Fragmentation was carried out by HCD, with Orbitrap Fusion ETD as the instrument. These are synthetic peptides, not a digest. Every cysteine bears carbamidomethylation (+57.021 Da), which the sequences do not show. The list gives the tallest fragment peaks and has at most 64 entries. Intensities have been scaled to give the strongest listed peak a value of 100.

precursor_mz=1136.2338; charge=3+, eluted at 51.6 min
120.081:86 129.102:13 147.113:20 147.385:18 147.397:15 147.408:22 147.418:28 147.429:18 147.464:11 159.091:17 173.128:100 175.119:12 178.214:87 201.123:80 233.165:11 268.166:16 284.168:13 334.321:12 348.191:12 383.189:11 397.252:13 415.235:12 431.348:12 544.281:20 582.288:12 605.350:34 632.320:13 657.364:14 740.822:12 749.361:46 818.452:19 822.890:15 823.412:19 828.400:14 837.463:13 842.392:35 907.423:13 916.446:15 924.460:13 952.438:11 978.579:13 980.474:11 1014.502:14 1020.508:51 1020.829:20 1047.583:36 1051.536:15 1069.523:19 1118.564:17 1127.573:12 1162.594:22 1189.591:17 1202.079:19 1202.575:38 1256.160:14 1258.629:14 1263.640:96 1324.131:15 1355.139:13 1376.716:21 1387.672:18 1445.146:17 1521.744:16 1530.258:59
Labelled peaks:
| m/z | ion |
|---|---|
| 147.113 | y1 |
| 284.168 | y2 |
| 397.252 | y3 |
| 605.350 | y5 |
| 818.452 | y7 |
| 1162.594 | y10 |
| 1263.640 | y11 |
| 632.320 | y11^2+ |
| 1376.716 | y12 |
| 1069.523 | y18^2+ |
| 1202.079 | y20^2+ |
| 1258.629 | y21^2+ |
| 1530.258 | y26^2+ |
| 1020.508 | y26^3+ |
| 201.123 | b2 |
| 348.191 | b3 |
| 129.102 | y1-H2O |
| 1387.672 | y23-H2O^2+ |
| 1521.744 | y26-NH3^2+ |
| 173.128 | a2 |
| 268.166 | int(PGL) |
| 415.235 | int(IFPG) |
| 544.281 | int(PGLFE) |
| 657.364 | int(PGLFEI) |
| 120.081 | Imm-F |
| 159.091 | Imm-W |
| 1020.829 | y26^3+ 13C |
| 1202.575 | y20^2+ 13C |
Proposed peptide: SIFPGLFEIHQGNFQEWITDTQNVAHLHK [very high, 99%]
Mods: none
Share of listed intensity explained: 57%
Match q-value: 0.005
Measured neutral mass: 3405.680 Da
Order taken from the database: S1-I2, P4-E8, H10-Q11, G12-W17, D20-Q22, N23-V24, A25-H26